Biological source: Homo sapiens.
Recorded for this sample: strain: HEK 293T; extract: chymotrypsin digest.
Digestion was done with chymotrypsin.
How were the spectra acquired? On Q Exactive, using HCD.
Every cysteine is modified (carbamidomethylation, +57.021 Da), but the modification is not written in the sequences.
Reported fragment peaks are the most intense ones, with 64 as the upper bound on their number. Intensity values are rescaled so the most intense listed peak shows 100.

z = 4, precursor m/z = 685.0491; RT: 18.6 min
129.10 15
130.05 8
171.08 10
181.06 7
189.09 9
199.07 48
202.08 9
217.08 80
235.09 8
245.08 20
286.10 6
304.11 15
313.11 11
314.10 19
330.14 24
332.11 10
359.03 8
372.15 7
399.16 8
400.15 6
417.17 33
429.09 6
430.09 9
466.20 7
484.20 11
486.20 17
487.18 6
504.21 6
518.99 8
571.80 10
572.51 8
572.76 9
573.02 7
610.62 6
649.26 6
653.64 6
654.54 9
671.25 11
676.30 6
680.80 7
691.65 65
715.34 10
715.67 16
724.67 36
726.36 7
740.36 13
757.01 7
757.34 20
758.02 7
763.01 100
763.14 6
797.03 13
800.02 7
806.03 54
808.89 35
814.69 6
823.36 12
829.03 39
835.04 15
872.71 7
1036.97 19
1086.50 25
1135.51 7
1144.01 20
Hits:
1. KKQQQEKEDAEHHPDEDVDESES, probability 0.90
Modifications: none
Chemical formula: C110H169N33O49
Monoisotopic mass: 2736.1747 Da
Bonds covered: 9 of 22
Protein match: Crooked neck-like protein 1 (CRNKL1, Q9BZJ0)
Residues: 826-848
Precursor neutral mass: 2736.167 Da
Peak identities: y2 at 235.09, b2++ at 129.10, b9++ at 571.80, b12++ at 740.36, b13++ at 808.89, b17++ at 1036.97, b17+++ at 691.65, b18++ at 1086.50, b18+++ at 724.67, b19++ at 1144.01, b19+++ at 763.01, b20+++ at 806.03, b21+++ at 835.04, y2-H2O at 217.08, y3-H2O at 304.11, b19-NH3++ at 1135.51, precursor-NH3++++ at 680.80, int(ED) at 245.08, int(DES-H2O) at 314.10, int(DES) at 332.11, int(PDEDVD) at 671.25